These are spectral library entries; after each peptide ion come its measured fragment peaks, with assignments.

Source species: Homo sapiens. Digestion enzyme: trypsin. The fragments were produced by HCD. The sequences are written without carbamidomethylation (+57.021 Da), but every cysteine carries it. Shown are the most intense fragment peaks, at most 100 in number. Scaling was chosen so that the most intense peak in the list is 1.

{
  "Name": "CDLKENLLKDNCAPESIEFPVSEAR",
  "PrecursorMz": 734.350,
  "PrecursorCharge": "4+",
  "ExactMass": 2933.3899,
  "mz_array": [101.072,102.055,103.055,110.072,120.081,129.066,129.102,130.086,133.043,147.113,169.133,173.128,175.119,185.056,187.108,197.129,199.108,201.123,215.103,215.139,217.082,225.124,227.103,239.150,240.134,241.081,243.134,246.156,249.123,258.108,258.143,259.092,275.080,276.065,276.155,284.159,296.124,314.134,329.679,347.193,354.166,370.134,372.174,381.214,389.149,403.212,409.208,445.204,458.225,462.231,475.252,556.256,561.300,572.211,589.240,590.232,598.357,641.329,646.285,649.820,658.351,675.323,714.339,727.330,757.373,760.327,763.347,770.355,779.355,787.869,795.039,795.386,800.391,805.419,833.732,834.056,836.414,856.397,873.408,879.073,880.897,881.155,884.388,898.404,900.916,916.445,926.421,932.422,934.462,935.917,936.446,942.434,944.929,969.468,970.457,986.500,993.502,1013.475,1134.581,1574.715],
  "intensity_array": [0.049,0.134,0.031,0.192,0.594,0.030,0.540,0.115,0.101,0.102,0.163,0.084,0.114,0.030,0.078,0.090,0.064,0.055,0.039,0.091,0.033,0.029,0.151,0.037,0.087,0.050,0.071,0.219,0.036,0.038,0.062,0.052,0.031,0.141,0.036,0.033,0.220,0.148,0.254,0.063,0.047,0.030,0.032,0.029,0.091,0.040,0.030,0.031,0.029,0.269,0.029,0.038,0.184,0.032,0.069,0.031,0.040,0.054,0.045,0.035,1.000,0.030,0.063,0.029,0.059,0.036,0.032,0.031,0.033,0.092,0.033,0.040,0.031,0.331,0.043,0.049,0.031,0.028,0.101,0.048,0.044,0.035,0.028,0.037,0.036,0.040,0.029,0.048,0.231,0.050,0.111,0.030,0.029,0.043,0.048,0.099,0.034,0.036,0.032,0.030],
  "annotation": ["","immonium E","","","immonium F","","","","a1","","internal PV-CO","internal SI-CO","y1","","internal VS","internal PV","internal PE-CO","internal SI","","internal IE-CO","internal ES","internal IE-H2O","internal PE","","internal KE-H2O","","internal IE","y2","","","internal KE","","internal NC","b2","","internal PVS","internal PES-H2O","internal PES","y6^2","","","","","","b3","y7^2","","y4-NH3","","y4","","","y5","","","","","y6-NH3","b5","","y6","","","","","b6","","","b13-NH3^2","b13^2","","","","y7","","","","","b7","","","","","","b15^2","y8-H2O","","","y8","b16-NH3^2","","","","b8-NH3","","b8","","","y10","b13"]
}
Confidence in the match: 90%

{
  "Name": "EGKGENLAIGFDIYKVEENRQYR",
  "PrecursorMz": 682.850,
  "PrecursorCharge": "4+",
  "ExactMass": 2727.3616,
  "mz_array": [120.081,129.103,136.076,145.068,147.048,157.134,175.119,177.103,185.165,189.095,191.074,199.181,200.140,201.124,205.098,235.100,279.127,299.172,301.115,320.125,341.681,342.176,350.686,350.983,352.979,355.678,364.683,368.697,377.690,386.204,391.197,391.693,400.203,414.200,433.213,483.220,499.935,501.231,538.278,547.275,580.238,581.824,587.301,596.299,597.264,606.307,611.323,615.273,636.333,644.002,650.840,651.089,667.680,670.337,674.095,674.338,674.589,675.316,678.348,678.598,678.848,686.315,692.854,710.349,719.370,726.409,728.358,736.376,740.882,746.360,749.396,754.388,763.379,764.362,773.135,781.385,783.398,798.395,799.396,806.910,871.939,880.445,894.477,899.956,900.442,908.956,910.948,912.473,913.493,951.476,954.475,956.982,965.497,969.504,992.811,1001.018,1013.474,1076.531,1231.606,2768.357],
  "intensity_array": [0.107,0.136,0.045,0.015,0.186,0.043,0.046,0.033,0.039,0.025,0.096,0.028,0.024,0.014,0.011,0.036,0.013,0.013,0.012,0.038,0.026,0.013,0.089,0.025,0.041,0.046,0.057,0.082,0.015,0.044,0.056,0.024,0.044,0.013,0.049,0.011,0.035,0.013,0.041,0.084,0.046,0.036,0.067,0.011,0.088,0.158,0.103,0.107,0.013,0.126,0.027,0.026,0.032,0.013,0.011,0.039,0.012,0.013,0.160,0.189,0.187,0.011,0.231,0.104,0.011,0.012,0.099,0.015,0.012,0.027,0.208,0.012,0.012,0.084,0.025,0.137,0.025,0.033,0.198,0.266,0.024,0.188,0.027,0.011,0.080,1.000,0.044,0.032,0.011,0.028,0.013,0.030,0.499,0.034,0.034,0.146,0.012,0.023,0.015,0.011],
  "annotation": ["immonium F","","immonium Y","","","","y1","internal GF-CO","","","","","","","internal GF","","","internal NLA","internal GEN","internal GFD","","","","","","b7-H2O^2","b7^2","y5^2","","","b8-H2O^2","b8-NH3^2","b8^2","internal GENL","internal IGFD","b5-H2O","y11^3","b5","y12^3","y8^2","","","y13^3","","b6-H2O","y14^3","y9^2","b6","y21^4","y15^3","","","y16^3","","","","","","prec-H2O^4","prec-NH3^4","prec-NH3^4 iso1","","y10^2","b7-H2O","","","b7","","y11-NH3^2","","y11^2","","","","","b8-H2O","","y12-NH3^2","b8","y12^2","y13-NH3^2","y13^2","b9-H2O","y14-H2O^2","y14-NH3^2","y14^2","","b9","","","","y15-NH3^2","y15^2","b10","","y16^2","","","b12",""]
}
Confidence in the match: 99%

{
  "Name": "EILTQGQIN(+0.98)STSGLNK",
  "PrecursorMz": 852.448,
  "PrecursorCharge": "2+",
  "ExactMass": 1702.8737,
  "mz_array": [129.103,147.113,175.357,181.411,186.064,197.130,200.140,215.139,230.114,243.134,261.154,338.209,356.219,421.247,426.159,431.266,439.254,518.290,519.300,583.347,619.343,641.352,675.344,675.680,706.383,713.865,821.403,863.681,865.461,934.482,1119.565,1230.614,1348.688],
  "intensity_array": [0.127,0.100,0.048,0.051,0.052,0.119,0.060,0.579,0.102,0.416,0.253,0.235,0.080,0.077,0.076,0.081,0.122,0.070,0.071,0.707,0.083,0.078,0.103,0.295,0.141,0.084,1.000,0.090,0.084,0.414,0.682,0.093,0.246],
  "annotation": ["y1-H2O","y1","","","","","","a2","internal TQ","b2","y2","b3-H2O","b3","","","y4","b4-H2O","y5","","","y6","","","","y7","","y8","","","y9","y11","y12-NH3","y13"]
}
Confidence in the match: 99%